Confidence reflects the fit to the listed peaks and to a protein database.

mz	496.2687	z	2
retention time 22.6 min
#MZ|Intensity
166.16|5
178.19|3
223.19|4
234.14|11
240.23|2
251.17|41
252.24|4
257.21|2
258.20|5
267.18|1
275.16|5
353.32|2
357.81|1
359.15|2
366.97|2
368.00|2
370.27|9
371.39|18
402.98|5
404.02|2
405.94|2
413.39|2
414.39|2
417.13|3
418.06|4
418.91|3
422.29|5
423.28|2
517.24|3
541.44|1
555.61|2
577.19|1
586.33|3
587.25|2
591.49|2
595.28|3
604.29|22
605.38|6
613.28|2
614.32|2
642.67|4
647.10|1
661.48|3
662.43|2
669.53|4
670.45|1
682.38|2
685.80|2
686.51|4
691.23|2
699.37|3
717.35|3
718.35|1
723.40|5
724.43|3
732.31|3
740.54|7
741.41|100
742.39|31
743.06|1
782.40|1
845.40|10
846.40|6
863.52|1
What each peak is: y2 (275.16), y6 (741.41), y6(2+) (371.39), b2 (251.17), b4 (517.24), b6 (717.35), b7 (845.40), y2-17 (258.20), y6-18 (723.40), b2-17 (234.14), b6-18 (699.37), a2 (223.19), y3-18 or b3-18 (370.27), y5 or b5 (604.29), b6 isotope (718.35), y6 isotope (742.39), b7 isotope (846.40)
Peptide call: IHHESLQK - 99%
Molecular formula: C43H70N14O13
Share of listed intensity explained: 70%
Backbone bonds with an ion: 4 of 7
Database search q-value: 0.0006
Protein: Uncharacterized protein (B9G79_00090, A0A1Z3N3N9)
Protein's organism: Bdellovibrio bacteriovorus
Stretches of unproven order: I1-H2, H3-E4, S5-L6

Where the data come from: The sample: organism: Bdellovibrio bacteriovorus; material: cells; extract: sucrose gradient top fraction (soluble cytosolic proteins); method: LTQ Orbitrap Velos, CID, 120 min stepped gradient. Digestion was done with trypsin. Tandem mass spectra were obtained by CID. Low-resolution MS/MS; allow 0.5 m/z on fragment masses.